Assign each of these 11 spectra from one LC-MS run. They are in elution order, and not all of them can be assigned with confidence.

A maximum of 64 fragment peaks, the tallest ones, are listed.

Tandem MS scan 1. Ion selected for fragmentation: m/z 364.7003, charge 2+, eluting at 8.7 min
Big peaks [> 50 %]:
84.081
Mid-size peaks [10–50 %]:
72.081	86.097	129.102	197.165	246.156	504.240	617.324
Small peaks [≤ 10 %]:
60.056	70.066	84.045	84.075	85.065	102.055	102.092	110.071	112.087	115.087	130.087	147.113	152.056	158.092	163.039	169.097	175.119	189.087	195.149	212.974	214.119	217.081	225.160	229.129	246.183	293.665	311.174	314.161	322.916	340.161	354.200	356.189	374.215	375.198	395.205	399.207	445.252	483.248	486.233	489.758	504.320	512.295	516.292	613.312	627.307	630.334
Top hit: NPAAQAR isolated at M+1 (very likely)
Matched peaks: 70.066 [P immonium], 84.045 [Q-NH3 immonium], 112.087 [R-NH3 immonium], 158.092 [y1-NH3], 175.119 [y1], 229.129 [y2-NH3], 246.156 [y2], 374.215 [y3], 445.252 [y4], 516.292 [y5]

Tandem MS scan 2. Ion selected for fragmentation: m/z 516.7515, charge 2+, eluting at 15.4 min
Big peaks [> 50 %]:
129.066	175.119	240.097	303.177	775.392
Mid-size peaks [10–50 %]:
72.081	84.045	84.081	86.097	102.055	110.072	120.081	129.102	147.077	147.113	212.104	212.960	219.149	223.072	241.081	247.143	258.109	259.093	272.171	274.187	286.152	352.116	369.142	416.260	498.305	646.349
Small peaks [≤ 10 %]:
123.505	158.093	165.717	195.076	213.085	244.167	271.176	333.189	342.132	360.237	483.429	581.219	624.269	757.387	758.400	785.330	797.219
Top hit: EQEETIQR (very likely)
Matched peaks: 84.045 [E-H2O immonium], 86.097 [L/I immonium], 102.055 [a1], 158.093 [y1-NH3], 175.119 [y1], 240.097 [b2-H2O], 241.081 [b2-NH3], 258.109 [b2], 259.093 [internal-EE], 286.152 [y2-NH3], 303.177 [y2], 369.142 [b3-H2O], 416.260 [y3], 646.349 [y5], 757.387 [y6-H2O], 775.392 [y6]

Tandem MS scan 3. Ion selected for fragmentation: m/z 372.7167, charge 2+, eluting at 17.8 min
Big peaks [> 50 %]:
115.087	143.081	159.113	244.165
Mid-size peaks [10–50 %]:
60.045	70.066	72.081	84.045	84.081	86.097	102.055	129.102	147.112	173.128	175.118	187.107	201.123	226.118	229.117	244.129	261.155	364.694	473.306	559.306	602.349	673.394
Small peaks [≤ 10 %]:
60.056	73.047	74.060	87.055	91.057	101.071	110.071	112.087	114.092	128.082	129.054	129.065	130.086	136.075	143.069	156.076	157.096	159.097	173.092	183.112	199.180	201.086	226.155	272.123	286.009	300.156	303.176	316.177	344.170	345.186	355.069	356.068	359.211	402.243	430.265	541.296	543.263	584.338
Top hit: AAEVLNK (likely)
Matched peaks: 72.081 [V immonium], 84.045 [E-H2O immonium], 84.081 [K-NH3 immonium], 86.097 [L/I immonium], 87.055 [N immonium], 102.055 [E immonium], 115.087 [a2], 129.102 [y1-H2O], 130.086 [y1-NH3], 143.081 [b2], 147.112 [y1], 244.129 [a3], 261.155 [y2], 272.123 [b3], 300.156 [internal-AEV], 473.306 [y4], 584.338 [y5-H2O], 602.349 [y5]

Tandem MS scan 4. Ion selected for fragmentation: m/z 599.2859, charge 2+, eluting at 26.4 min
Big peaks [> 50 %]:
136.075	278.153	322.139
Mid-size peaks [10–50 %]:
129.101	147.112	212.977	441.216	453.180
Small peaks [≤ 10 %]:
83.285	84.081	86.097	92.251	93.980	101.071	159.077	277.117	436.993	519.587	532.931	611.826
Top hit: not identified

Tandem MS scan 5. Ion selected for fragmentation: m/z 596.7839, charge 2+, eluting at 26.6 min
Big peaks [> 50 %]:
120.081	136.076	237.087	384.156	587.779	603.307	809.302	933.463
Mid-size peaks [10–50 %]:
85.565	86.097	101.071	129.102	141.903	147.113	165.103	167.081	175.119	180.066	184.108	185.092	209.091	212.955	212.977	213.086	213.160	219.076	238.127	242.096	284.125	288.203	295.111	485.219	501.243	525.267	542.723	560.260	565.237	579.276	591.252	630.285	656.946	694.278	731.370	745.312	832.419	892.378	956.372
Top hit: QMTTQGEELR (very likely)
Matched peaks: 86.097 [L/I immonium], 101.071 [a1], 175.119 [y1], 242.096 [b2-H2O], 288.203 [y2], 587.779 [parent-H2O(2+)], 603.307 [y5], 731.370 [y6], 832.419 [y7], 933.463 [y8]

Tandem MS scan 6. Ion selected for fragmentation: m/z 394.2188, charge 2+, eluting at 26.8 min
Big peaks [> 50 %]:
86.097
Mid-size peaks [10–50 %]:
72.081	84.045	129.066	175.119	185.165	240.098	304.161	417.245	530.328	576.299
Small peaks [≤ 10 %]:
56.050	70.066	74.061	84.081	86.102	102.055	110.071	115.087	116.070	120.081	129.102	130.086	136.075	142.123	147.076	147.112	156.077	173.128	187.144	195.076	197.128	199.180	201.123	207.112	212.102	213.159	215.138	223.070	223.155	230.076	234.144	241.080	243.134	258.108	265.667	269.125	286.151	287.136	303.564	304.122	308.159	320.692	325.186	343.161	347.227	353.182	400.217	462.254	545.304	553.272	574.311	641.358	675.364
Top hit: unassigned

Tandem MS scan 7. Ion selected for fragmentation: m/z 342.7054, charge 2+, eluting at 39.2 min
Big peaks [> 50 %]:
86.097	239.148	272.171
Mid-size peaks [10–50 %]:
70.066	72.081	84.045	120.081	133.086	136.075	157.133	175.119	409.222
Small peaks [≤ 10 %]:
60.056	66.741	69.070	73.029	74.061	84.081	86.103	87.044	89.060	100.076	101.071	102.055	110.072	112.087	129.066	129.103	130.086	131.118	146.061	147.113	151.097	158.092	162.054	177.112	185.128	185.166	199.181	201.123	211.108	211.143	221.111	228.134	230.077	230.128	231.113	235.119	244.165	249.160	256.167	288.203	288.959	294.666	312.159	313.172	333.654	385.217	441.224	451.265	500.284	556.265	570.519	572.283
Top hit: no confident match

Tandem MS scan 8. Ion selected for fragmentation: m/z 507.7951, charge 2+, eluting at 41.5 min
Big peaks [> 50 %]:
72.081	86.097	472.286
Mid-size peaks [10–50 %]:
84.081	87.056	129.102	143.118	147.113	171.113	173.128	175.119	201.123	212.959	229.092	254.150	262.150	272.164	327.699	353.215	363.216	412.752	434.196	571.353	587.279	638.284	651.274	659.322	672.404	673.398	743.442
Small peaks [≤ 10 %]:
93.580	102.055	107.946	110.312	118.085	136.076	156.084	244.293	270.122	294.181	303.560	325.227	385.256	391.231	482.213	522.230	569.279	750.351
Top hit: unknown

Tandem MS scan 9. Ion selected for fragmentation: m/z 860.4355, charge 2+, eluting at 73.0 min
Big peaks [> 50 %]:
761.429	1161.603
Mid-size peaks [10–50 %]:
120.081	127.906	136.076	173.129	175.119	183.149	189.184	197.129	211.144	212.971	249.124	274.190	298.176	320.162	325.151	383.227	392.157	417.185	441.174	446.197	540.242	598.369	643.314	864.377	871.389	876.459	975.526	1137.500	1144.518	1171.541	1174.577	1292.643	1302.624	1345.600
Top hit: not identified
A peptide near this m/z would explain some peaks: GDANTVWVDYPNIVR/2 at m/z 859.93, with 175.119 [y1], 598.369 [y5], 761.429 [y6], 876.459 [y7], 975.526 [y8], 1161.603 [y9]

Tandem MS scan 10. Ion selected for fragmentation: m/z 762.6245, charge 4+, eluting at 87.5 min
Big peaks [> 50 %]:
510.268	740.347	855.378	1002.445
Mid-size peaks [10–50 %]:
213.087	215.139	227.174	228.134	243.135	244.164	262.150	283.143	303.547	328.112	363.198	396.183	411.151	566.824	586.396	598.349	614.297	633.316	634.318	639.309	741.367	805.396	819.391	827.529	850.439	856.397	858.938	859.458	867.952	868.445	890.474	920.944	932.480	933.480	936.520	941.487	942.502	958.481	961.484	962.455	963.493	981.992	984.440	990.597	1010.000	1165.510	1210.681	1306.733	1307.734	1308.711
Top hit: none found

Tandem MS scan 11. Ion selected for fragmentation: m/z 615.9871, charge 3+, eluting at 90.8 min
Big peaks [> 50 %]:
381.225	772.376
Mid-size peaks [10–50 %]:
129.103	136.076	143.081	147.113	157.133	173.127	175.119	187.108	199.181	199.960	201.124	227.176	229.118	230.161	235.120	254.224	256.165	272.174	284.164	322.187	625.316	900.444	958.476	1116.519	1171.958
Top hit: none found

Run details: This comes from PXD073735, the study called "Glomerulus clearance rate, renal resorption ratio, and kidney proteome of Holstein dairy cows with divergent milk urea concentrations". Organism(s): Bos taurus. Protease for the digest: trypsin. Which instrument? Q Exactive HF.